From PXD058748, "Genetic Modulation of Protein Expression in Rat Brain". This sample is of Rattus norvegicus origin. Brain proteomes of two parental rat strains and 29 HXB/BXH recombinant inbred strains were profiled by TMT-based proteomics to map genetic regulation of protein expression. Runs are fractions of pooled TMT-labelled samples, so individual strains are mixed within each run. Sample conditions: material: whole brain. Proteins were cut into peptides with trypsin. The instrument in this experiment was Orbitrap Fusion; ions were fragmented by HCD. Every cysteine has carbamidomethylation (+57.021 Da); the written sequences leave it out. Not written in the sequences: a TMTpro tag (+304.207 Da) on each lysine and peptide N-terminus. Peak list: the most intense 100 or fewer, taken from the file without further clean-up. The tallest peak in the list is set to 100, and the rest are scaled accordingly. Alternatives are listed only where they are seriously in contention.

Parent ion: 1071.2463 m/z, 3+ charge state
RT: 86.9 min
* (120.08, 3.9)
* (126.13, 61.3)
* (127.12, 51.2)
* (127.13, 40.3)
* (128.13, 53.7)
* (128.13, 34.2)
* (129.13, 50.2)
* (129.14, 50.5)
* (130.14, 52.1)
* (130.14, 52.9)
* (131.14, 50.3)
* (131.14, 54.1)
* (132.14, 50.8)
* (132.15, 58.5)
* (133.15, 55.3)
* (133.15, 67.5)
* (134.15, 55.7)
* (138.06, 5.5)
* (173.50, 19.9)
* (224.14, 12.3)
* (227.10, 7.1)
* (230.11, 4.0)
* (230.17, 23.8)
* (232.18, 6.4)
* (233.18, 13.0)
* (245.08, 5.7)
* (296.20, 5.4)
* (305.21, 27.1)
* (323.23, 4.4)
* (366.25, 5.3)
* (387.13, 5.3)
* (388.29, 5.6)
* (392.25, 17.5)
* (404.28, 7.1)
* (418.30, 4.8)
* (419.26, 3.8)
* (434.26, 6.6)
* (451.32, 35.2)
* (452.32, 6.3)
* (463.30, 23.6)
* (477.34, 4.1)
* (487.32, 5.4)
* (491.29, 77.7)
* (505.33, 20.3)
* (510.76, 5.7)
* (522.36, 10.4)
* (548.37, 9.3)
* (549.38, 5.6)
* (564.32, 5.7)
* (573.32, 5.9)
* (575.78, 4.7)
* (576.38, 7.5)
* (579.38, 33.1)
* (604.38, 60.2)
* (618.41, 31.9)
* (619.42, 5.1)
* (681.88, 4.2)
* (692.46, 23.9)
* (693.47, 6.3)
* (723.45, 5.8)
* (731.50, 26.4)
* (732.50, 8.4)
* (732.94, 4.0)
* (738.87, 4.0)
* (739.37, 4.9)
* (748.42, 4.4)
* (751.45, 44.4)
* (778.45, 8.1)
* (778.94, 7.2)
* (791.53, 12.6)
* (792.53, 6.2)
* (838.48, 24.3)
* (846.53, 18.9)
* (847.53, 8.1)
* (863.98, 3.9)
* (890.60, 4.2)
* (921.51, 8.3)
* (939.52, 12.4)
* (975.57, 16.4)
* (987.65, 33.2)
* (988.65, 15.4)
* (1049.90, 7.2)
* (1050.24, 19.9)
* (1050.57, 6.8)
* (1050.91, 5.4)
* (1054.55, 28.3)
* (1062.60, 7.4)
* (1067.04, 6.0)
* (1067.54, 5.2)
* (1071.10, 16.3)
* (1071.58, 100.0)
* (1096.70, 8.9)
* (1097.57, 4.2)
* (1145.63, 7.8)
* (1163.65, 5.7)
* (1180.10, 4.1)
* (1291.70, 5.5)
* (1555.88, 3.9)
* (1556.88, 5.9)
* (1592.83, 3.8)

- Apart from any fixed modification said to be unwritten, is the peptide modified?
  Yes, it bears oxidation on M16.

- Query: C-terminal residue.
  Lysine, i.e. K.

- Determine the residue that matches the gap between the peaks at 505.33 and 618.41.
  Taking the difference yields 113.08, in agreement with leucine or isoleucine (L/I), residue mass 113.08.

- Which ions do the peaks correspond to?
  451.32 y1 +K | 522.36 y2 +A | 579.38 y3 +G | 692.46 y4 +L | 791.53 y5 +V | 890.60 y6 +V | 987.65 y7 +P | 392.25 b1 +S | 505.33 b2 +I | 618.41 b3 +L | 731.50 b4 +I | 846.53 b5 +D | 975.57 b6 +E | 1062.60 b7 +S | 1163.65 b8 +T | 1291.70 b9 +Q | 1592.83 b12 +ATE | 1555.88 y12-CH4SO | 487.32 b2-H2O | 1145.63 b8-H2O | 477.34 a2 | 1049.90 parent-CH4SO+++ | 296.20 int. VPV | 387.13 int. PEC | 305.21 whole tag | 126.13 reporter ion | 127.12 reporter ion | 127.13 reporter ion | 128.13 reporter ion | 128.13 reporter ion | 129.13 reporter ion | 129.14 reporter ion | 130.14 reporter ion | 130.14 reporter ion | 131.14 reporter ion | 131.14 reporter ion | 132.14 reporter ion | 132.15 reporter ion | 133.15 reporter ion | 133.15 reporter ion | 134.15 reporter ion | 452.32 y1 iso1 | 619.42 b3 iso1 | 693.47 y4 iso1 | 732.50 b4 iso1 | 792.53 y5 iso1 | 847.53 b5 iso1 | 988.65 y7 iso1 | 1050.24 parent-CH4SO+++ iso1 | 1050.57 parent-CH4SO+++ iso2 | 1050.91 parent-CH4SO+++ iso3 | 1556.88 y12-CH4SO iso1

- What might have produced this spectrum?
  SILIDESTQATEPECM[Oxidation]VPVVLGAK
Certainty: 90%

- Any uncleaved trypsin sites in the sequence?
  There are none.